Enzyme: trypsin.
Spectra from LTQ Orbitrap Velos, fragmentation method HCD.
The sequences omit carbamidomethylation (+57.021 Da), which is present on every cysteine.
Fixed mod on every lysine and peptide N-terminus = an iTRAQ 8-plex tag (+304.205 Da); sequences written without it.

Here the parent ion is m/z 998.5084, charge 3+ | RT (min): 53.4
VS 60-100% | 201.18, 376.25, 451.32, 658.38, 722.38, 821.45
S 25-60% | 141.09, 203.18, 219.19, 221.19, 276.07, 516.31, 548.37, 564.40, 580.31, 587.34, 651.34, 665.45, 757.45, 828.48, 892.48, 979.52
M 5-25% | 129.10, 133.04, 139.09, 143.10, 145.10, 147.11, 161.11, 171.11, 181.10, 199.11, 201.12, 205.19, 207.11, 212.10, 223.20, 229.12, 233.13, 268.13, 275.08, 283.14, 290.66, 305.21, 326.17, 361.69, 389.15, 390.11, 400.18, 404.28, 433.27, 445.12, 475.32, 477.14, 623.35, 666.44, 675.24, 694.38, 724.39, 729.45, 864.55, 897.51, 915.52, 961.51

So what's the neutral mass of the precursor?
The neutral mass is 2992.503 Da, from (m/z − 1.00728) × 3.

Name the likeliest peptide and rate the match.
AGM(ox)AAVASPTSNCDLESFAQTLK 99%

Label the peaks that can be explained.
ion	m/z
y1	451.32
y2	564.40
y3	665.45
y5	864.55
b1	376.25
b2	433.27
b3	580.31
b4	651.34
b5	722.38
b6	821.45
b7	892.48
b8	979.52
b3-CH4SO	516.31
b4-CH4SO	587.34
b5-CH4SO	658.38
b6-CH4SO	757.45
b7-CH4SO	828.48
b8-CH4SO	915.52
b8-H2O	961.51
a4	623.35
a5	694.38
int. CDL	389.15
int. NCD	390.11
int. PTSN	400.18
int. SNCD	477.14
int. PTSNCD	675.24
imm(C(cam))	133.04
cleaved tag	305.21
y3 isotope	666.44

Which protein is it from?
Arachidonate--CoA ligase (Slc27a4, A6JTS4, Rattus norvegicus), residues 548 to 570.

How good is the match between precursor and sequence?
Against the calculated m/z of 998.5105, the error is -2.1 ppm.

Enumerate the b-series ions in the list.
b1, b2, b3, b4, b5, b6, b7 and b8.